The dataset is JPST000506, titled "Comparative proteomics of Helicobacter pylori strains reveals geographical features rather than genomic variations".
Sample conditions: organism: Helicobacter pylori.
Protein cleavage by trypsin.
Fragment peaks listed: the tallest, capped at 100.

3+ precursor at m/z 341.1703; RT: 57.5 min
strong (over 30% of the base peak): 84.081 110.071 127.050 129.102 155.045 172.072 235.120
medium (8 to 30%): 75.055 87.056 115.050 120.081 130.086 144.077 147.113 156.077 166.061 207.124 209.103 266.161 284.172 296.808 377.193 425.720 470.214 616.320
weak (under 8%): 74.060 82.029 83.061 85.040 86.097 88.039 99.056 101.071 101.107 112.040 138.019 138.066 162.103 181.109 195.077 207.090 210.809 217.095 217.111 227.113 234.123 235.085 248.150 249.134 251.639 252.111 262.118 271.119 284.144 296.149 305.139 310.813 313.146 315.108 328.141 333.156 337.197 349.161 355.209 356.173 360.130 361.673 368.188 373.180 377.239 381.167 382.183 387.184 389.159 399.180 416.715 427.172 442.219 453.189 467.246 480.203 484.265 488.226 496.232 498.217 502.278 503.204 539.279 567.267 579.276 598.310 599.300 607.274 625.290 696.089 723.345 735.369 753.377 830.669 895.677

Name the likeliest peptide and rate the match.
GNPHNFAHK - near certain

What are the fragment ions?
y1^2 at 74.060; K-NH3 immonium at 84.081; N immonium at 87.056; K immonium at 101.107; H immonium at 110.071; F immonium at 120.081; y1-H2O at 129.102; y1-NH3 at 130.086; a2 at 144.077; y1 at 147.113; b2-NH3 at 155.045; b2 at 172.072; int. AH-CO at 181.109; int. PH-CO at 207.124; int. AH at 209.103; int. NF-CO at 234.123; int. PH at 235.120; y4^2 at 251.639; int. HN at 252.111; int. NF at 262.118; y2-H2O at 266.161; y2 at 284.172; int. NFA at 333.156; y3-H2O at 337.197; int. NPH at 349.161; y3 at 355.209; int. FAH at 356.173; y6^2 at 377.193; b4-NH3 at 389.159; int. HNF at 399.180; y7^2 at 425.720; int. HNFA at 470.214; y4-H2O at 484.265; int. PHNF at 496.232; y4 at 502.278; b5-NH3 at 503.204; int. PHNFA at 567.267; y5-NH3 at 599.300; y5 at 616.320; y6 at 753.377

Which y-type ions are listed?
y1, y2, y3, y4, y5, y6 and y7.

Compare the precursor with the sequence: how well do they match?
Error +0.1 ppm vs. calculated m/z 341.1703.